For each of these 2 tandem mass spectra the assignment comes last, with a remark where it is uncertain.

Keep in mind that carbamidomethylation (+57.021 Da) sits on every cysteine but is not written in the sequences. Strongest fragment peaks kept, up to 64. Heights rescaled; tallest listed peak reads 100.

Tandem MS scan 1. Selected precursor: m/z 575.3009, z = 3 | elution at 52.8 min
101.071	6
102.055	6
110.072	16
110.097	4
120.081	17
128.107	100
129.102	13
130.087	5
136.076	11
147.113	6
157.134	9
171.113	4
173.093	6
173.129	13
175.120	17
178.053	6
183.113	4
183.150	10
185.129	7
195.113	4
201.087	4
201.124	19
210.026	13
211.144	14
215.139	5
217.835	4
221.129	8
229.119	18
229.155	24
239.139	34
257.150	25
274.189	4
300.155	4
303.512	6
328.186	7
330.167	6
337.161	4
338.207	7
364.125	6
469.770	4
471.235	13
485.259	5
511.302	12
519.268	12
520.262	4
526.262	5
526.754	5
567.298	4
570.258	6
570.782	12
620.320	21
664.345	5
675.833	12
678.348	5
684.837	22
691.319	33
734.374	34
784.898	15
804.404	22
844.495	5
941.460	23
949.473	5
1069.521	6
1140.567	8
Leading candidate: (+42.01)-LTVEVAQHLGDNMVR
Match probability: 80%
Next best: other (20%)
Annotated peaks: 128.11 a(1), 239.14 b(2)-H2O, 734.37 y(13)++, 691.32 y(6), 257.15 b(2), 229.16 a(2), 941.46 y(8), 804.40 y(7), 684.84 y(12)++, 620.32 y(11)++, 201.12 internal TV, 229.12 internal VE, 175.12 y(1), 110.07 imm. H, 784.90 y(14)++, 471.24 y(8)++, 173.13 internal TV-CO, 570.78 y(10)++, 675.83 y(12)-H2O++, 519.27 y(4), 1140.57 y(10), 328.19 internal VEV, 338.21 b(3)-H2O, 102.06 imm. E, 330.17 internal TVE, 101.07 imm. Q, 1069.52 y(9), 526.26 y(9)-H2O++, 485.26 b(4), 526.75 y(9)-NH3++, 183.11 internal TV-H2O, 337.16 y(6)-H2O++, 171.11 internal VA, 300.16 internal EVA, 274.19 y(2)

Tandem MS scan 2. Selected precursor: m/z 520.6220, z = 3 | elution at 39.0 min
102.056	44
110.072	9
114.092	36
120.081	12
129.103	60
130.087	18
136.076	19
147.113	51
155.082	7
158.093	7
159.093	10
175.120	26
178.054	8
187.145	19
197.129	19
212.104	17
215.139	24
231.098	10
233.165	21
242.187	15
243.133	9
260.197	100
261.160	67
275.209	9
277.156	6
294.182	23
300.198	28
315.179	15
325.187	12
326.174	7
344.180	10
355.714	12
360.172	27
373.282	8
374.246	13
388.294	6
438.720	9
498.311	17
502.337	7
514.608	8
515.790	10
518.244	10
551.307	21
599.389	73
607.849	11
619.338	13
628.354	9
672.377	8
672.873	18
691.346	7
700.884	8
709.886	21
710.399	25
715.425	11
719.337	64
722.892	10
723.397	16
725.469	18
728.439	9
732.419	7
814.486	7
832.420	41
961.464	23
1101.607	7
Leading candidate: (+42.01)-VYREEIEPNLKK
Match probability: 80%
Next best: other (20%)
Annotated peaks: 599.39 y(5), 719.34 b(5), 129.10 y(1)-H2O, 147.11 y(1), 102.06 imm. E, 832.42 b(6), 114.09 a(1), 300.20 y(5)++, 360.17 b(5)++, 961.46 b(7), 709.89 y(11)++, 136.08 imm. Y, 130.09 y(1)-NH3, 355.71 y(6)-H2O++, 325.19 internal PNL, 728.44 y(6), 628.35 y(10)++, 275.21 y(2), 700.88 y(11)-H2O++, 691.35 a(5), 502.34 y(4), 388.29 y(3), 277.16 a(2)

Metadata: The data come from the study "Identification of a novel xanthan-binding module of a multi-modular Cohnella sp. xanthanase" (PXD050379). The specimen is from Cohnella sp. The digesting enzyme was trypsin. Fragmentation by HCD; spectra measured on Q Exactive HF.